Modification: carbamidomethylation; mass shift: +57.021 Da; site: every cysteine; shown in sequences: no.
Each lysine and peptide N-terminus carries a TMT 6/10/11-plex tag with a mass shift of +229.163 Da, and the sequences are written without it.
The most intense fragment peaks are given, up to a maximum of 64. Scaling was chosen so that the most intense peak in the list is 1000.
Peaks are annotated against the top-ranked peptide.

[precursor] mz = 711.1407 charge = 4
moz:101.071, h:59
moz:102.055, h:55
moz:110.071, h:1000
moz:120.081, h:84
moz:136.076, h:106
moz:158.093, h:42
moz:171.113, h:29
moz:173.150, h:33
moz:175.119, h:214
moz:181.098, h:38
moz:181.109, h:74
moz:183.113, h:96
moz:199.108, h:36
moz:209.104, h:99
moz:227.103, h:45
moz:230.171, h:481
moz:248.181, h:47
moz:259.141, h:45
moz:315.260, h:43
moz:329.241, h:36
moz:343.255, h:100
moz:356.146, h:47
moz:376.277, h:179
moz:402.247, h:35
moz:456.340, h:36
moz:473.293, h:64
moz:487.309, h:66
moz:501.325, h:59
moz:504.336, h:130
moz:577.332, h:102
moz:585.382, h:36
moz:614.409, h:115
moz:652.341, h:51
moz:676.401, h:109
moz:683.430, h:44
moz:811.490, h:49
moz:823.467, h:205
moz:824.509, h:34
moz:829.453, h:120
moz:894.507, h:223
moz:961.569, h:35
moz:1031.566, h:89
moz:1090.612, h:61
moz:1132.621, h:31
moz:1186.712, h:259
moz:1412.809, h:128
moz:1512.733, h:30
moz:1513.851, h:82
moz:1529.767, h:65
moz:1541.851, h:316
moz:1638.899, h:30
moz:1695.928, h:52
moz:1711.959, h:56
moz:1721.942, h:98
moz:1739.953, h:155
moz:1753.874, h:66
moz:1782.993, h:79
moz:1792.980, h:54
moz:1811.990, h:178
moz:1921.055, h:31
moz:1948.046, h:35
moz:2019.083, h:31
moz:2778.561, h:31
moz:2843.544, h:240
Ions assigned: imm. H at 110.07 | cleaved tag at 230.17 | b(9) at 1541.85 | b(6) at 1186.71 | y(8) at 894.51 | y(1) at 175.12 | y(7) at 823.47 | b(11) at 1739.95 | b(8) at 1412.81 | b(5) at 829.45 | y(6) at 676.40 | y(5) at 577.33 | b(1) at 343.26 | int AH at 209.10 | b(11)-H2O at 1721.94 | y(9) at 1031.57 | imm. F at 120.08 | a(9) at 1513.85 | int AH-CO at 181.11 | int DK at 473.29 | a(11) at 1711.96 | imm. E at 102.06 | b(12)-H2O at 1792.98 | int PEE at 356.15 | int PE at 227.10 | y(2)-NH3 at 259.14 | a(1) at 315.26 | y(1)-NH3 at 158.09 | int PT-H2O at 181.10 | int PT at 199.11 | b(2) at 456.34 | b(3) at 585.38 | b(13) at 1948.05 | b(14) at 2019.08 | b(10) at 1638.90 | int PT-CO at 171.11
Suggested sequence: LLEEDKPEEPTAHAFVSTLTR [99%]
Modifications: only the fixed ones; Species: Homo sapiens; Specificity: one end was not made by the enzyme; Residues the ladder does not order: E4-D5, P7-E8, S17-T20

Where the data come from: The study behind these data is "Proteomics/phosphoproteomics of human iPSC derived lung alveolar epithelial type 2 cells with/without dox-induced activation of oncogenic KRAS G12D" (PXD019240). The sample comes from Homo sapiens. The sample: strain: iPSC line with NKX2-1 GFP and SFTPC tdTomato reporters; material: iPSC-derived alveolar epithelial type 2 cells; genotype: doxycycline-inducible KRAS G12D in AAVS1; extract: whole proteome; tmt mix: doxycycline vs vehicle. Digestion protease: trypsin. Measured on Q Exactive HF-X. Multiply charged fragments may be listed at their singly charged m/z, since the data were charge-deconvoluted.